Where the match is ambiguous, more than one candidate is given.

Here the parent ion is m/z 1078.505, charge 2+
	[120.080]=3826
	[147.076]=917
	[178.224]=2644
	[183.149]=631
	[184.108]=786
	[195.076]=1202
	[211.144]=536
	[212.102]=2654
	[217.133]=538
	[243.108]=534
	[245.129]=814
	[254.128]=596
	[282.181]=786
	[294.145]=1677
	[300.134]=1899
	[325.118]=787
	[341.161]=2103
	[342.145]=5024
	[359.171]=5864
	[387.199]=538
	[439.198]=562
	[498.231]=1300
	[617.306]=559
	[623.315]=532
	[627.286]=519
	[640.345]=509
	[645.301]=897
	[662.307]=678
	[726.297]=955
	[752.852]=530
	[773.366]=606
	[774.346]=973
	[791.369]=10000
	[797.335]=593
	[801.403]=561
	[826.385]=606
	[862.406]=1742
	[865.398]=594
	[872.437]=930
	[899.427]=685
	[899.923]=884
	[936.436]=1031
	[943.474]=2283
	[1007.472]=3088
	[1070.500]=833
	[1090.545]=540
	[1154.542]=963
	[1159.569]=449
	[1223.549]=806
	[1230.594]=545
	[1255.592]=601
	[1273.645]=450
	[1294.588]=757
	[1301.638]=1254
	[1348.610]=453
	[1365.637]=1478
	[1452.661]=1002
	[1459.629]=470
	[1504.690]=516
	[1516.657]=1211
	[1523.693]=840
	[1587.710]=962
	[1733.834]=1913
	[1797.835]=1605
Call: NPFPLAGGM[Oxidation]GGAHAAPGTGGQFQ (prob. 0.99)
Mods: oxidation on M9 | Chemical formula: C94H138N28O29S | Bonds covered: 11 of 22 | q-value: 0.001
Matched peaks: y1 = 147.08 | y2 = 294.15 | y8 = 791.37 | y9 = 862.41 | y11 = 1070.50 | y14 = 1255.59 | y16 = 1459.63 | y17 = 1516.66 | y18 = 1587.71 | y20 = 1797.84 | y20²⁺ = 899.43 | b2 = 212.10 | b3 = 359.17 | b6 = 640.35 | b14 = 1294.59 | b15 = 1365.64 | y8-NH3 = 774.35 | y17-CH4SO = 1452.66 | y18-CH4SO = 1523.69 | y20-CH4SO = 1733.83 | b2-NH3 = 195.08 | b3-H2O = 341.16 | b3-NH3 = 342.15 | b4-NH3 = 439.20 | b6-NH3 = 623.32 | b13-CH4SO = 1159.57 | b14-CH4SO = 1230.59 | b15-CH4SO = 1301.64 | b15-NH3 = 1348.61 | a2 = 184.11 | PL-CO internal = 183.15 | PL internal = 211.14 | PF-CO internal = 217.13 | GGQ internal = 243.11 | PF internal = 245.13 | PLA internal = 282.18 | PGTGGQ internal = 498.23 | Imm-F = 120.08 | y20²⁺ iso1 = 899.92

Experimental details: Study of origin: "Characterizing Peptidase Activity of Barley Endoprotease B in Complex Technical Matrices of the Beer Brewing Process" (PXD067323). Species in the dataset: Hordeum vulgare subsp. vulgare and Komagataella phaffii. The study characterises the cleavage specificity of recombinant barley endoprotease B, secreted by Komagataella phaffii, in four brewing matrices (raw barley, malt, wort and beer). Matrix extracts were incubated in triplicate with the enzyme or with water as a reference. Released peptides were analysed by peptidomics to derive cleavage motifs and gluten peptide hydrolysis. Undigested sample; no protease applied. Instrument used: Orbitrap Fusion Lumos. Fragmentation used: HCD.